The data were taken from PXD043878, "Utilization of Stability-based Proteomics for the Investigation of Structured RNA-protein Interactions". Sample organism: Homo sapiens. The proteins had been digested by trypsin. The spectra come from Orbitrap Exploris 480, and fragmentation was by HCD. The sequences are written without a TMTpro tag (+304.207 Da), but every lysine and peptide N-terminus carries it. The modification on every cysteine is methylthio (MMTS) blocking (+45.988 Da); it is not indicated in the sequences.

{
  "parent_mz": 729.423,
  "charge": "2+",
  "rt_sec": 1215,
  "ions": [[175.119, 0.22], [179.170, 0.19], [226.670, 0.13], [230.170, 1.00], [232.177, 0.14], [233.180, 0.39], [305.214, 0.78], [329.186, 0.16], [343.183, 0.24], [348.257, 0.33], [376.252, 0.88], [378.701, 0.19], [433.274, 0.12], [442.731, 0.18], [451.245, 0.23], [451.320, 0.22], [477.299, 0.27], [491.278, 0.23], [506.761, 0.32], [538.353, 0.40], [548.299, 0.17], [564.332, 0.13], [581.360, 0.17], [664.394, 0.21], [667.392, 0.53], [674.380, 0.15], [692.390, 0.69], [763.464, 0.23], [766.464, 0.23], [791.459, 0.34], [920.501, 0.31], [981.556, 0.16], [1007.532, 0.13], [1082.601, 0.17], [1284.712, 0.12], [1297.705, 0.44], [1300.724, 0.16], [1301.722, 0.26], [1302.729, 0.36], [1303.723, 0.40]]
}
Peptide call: ATSQVESK
How sure: almost certain, 99%
Competing matches: -
Molecular formula: C50[13C]14H110N12[15N]4O21
Monoisotopic mass: 1456.8383 Da
Share of listed intensity explained: 53%
Bonds covered: 7 of 7
Source protein: Ribosome-binding protein 1 (RRBP1, Q9P2E9)
Organism: Homo sapiens
Measured neutral mass: 1456.831 Da
Residues the ladder does not order: none
Fragment assignments:
- 305.214: whole tag
- 348.257: a1
- 376.252: b1
- 451.320: y1
- 477.299: b2
- 491.278: y6(2+)
- 538.353: y2
- 564.332: b3
- 664.394: a4
- 667.392: y3
- 674.380: b4-H2O
- 692.390: b4
- 763.464: a5
- 766.464: y4
- 791.459: b5
- 920.501: b6
- 981.556: y6
- 1007.532: b7
- 1082.601: y7